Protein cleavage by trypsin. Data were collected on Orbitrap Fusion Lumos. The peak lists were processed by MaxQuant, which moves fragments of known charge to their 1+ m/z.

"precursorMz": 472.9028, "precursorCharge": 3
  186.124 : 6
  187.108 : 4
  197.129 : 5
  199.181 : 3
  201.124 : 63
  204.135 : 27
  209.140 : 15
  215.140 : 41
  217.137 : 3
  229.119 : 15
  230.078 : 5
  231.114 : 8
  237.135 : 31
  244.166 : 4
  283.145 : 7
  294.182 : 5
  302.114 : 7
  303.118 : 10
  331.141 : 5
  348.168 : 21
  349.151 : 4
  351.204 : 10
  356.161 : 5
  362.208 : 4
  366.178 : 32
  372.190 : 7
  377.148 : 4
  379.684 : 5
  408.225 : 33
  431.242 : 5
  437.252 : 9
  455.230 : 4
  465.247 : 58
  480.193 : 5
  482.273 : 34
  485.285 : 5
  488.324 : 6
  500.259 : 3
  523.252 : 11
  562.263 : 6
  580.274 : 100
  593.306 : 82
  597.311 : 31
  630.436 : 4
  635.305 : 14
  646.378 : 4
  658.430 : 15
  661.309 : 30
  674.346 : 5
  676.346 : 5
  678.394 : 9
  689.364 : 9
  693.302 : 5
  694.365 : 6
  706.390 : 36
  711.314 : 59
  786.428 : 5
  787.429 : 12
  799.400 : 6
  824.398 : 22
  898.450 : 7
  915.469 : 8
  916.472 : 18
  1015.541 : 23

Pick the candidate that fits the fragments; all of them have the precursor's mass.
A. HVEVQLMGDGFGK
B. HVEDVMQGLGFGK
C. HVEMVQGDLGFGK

A; HVEVQLMGDGFGK. How many b and y ions match? 13 for A, 9 for B and 5 for C.

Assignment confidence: 0.99
Fragment ions:
  580.274 y6
  593.306 b5
  201.124 int VE-CO
  711.314 y7
  465.247 b4
  706.390 b6
  408.225 y4
  366.178 b3
  237.135 b2
  204.135 y2
  824.398 y8
  348.168 b3-H2O
  229.119 int VE
  209.140 a2
  523.252 y5
  351.204 y3
  437.252 a4
  678.394 a6
  689.364 b6-NH3
  562.263 y6-H2O
  186.124 y2-H2O
  693.302 y7-H2O
  356.161 y7²⁺
  230.078 int GDG
  187.108 y2-NH3
  377.148 int GDGF